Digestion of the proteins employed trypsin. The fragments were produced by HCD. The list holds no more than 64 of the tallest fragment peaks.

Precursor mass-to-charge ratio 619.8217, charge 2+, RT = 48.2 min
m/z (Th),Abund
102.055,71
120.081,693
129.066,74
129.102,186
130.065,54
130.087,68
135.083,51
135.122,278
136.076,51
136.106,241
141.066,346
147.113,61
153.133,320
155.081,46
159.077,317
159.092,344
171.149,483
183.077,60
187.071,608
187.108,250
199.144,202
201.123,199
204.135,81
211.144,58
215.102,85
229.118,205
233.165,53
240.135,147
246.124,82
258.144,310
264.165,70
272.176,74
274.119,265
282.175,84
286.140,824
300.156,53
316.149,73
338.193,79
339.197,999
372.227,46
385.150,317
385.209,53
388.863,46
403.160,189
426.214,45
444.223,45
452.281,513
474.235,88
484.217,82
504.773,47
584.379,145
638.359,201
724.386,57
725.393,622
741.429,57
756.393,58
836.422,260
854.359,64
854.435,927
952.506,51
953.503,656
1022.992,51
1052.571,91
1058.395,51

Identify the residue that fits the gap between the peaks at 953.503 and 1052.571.
A residue mass of 99.068, that of valine (V), matches the observed gap of 99.068.

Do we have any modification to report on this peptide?
Yes. On the peptide: a heavy SILAC label on K11.

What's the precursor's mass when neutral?
A neutral mass of 1237.629 Da follows from (m/z − 1.00728) × 2.

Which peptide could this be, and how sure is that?
#1 ADVVESWIGEK(+6.02) [0.99]

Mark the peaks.
102.055 E immonium, 135.122 y(1)-H2O, 136.106 y(1)-NH3, 153.133 y(1), 159.077 a(2), 159.092 W immonium, 171.149 internal VV-CO, 187.071 b(2), 187.108 internal DV-CO, 199.144 internal VV, 201.123 internal VE-CO, 215.102 internal DV, 229.118 internal VE, 246.124 internal SW-CO, 258.144 a(3), 264.165 y(2)-H2O, 274.119 internal SW, 282.175 y(2), 286.140 b(3), 300.156 internal IGE, 316.149 internal VES, 339.197 y(3), 385.150 internal ESW-H2O, 385.209 b(4), 403.160 internal ESW, 444.223 internal SWIG, 452.281 y(4), 638.359 y(5), 725.393 y(6), 836.422 y(7)-H2O, 854.435 y(7), 953.503 y(8), 1052.571 y(9)